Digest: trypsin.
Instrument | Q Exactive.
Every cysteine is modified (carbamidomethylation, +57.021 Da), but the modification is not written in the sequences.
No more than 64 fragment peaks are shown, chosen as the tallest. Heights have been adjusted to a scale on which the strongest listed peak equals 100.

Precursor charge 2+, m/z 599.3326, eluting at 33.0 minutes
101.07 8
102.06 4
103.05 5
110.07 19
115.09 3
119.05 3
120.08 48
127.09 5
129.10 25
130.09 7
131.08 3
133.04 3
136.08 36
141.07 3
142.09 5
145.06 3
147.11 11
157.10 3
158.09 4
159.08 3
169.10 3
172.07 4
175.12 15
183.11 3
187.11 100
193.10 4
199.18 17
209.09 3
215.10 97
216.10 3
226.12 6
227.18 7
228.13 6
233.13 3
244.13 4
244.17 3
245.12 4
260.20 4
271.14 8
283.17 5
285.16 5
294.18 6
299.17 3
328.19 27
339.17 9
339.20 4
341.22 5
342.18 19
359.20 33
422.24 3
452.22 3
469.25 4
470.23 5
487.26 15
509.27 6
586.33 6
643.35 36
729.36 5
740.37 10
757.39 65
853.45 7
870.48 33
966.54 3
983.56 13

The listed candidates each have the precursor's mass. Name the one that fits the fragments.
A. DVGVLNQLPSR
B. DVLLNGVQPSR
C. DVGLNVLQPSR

Best fit: B
Count the b and y ions that match: 4 for A, 10 for B and 5 for C.

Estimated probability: 99%
Interpreted peaks: 101.07 immonium Q, 129.10 internal-GV-CO, 157.10 internal-GV, 158.09 y1-NH3, 172.07 internal-NG, 175.12 y1, 187.11 a2, 199.18 internal-LL-CO, 215.10 b2, 226.12 internal-QP, 227.18 internal-LL, 228.13 internal-LN, 245.12 y2-NH3, 271.14 internal-NGV, 285.16 y5-NH3++, 328.19 b3, 341.22 internal-LLN, 342.18 y3-NH3, 359.20 y3, 469.25 y4-H2O, 470.23 y4-NH3, 487.26 y4, 586.33 y5, 643.35 y6, 740.37 y7-NH3, 757.39 y7, 853.45 y8-NH3, 870.48 y8, 966.54 y9-NH3, 983.56 y9